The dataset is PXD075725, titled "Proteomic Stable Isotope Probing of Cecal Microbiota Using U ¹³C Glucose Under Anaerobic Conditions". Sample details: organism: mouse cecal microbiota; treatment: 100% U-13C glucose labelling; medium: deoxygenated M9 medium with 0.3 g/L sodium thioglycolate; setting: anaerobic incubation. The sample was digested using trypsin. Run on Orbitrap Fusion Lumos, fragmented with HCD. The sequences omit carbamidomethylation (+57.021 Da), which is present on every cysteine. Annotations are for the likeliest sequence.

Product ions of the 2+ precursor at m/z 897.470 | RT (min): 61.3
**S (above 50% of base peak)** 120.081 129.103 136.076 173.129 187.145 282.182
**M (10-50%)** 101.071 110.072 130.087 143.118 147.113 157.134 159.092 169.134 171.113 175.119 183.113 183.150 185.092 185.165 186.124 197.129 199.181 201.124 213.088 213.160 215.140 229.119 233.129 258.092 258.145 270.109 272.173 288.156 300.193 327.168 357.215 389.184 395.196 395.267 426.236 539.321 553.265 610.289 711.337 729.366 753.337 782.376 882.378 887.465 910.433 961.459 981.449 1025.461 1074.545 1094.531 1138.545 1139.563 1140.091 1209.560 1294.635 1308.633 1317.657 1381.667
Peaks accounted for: 147.113 y(1), 395.196 y(3), 553.265 y(5), 610.289 y(6), 711.337 y(7), 782.376 y(8), 910.433 y(9), 1025.461 y(10), 1138.545 y(11), 1294.635 y(13), 1381.667 y(14), 213.160 b(2), 300.193 b(3), 129.103 y(1)-H2O, 130.087 y(1)-NH3, 961.459 y(10)-CH4SO, 1074.545 y(11)-CH4SO, 282.182 b(3)-H2O, 395.267 b(4)-H2O, 539.321 b(6)-H2O, 185.165 a(2), 258.145 int(ISG), 288.156 int(SIS), 357.215 int(ISGV), 101.071 immonium Q
Putative IDs: {"IVSISGVIDQATGSAM[Oxidation]TK": "99%"}
Modifications: oxidation on M16
Formula: C75H132N20O28S
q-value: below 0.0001
Stretches of unproven order: I1-V2, G6-V7, S14-A15, M16-T17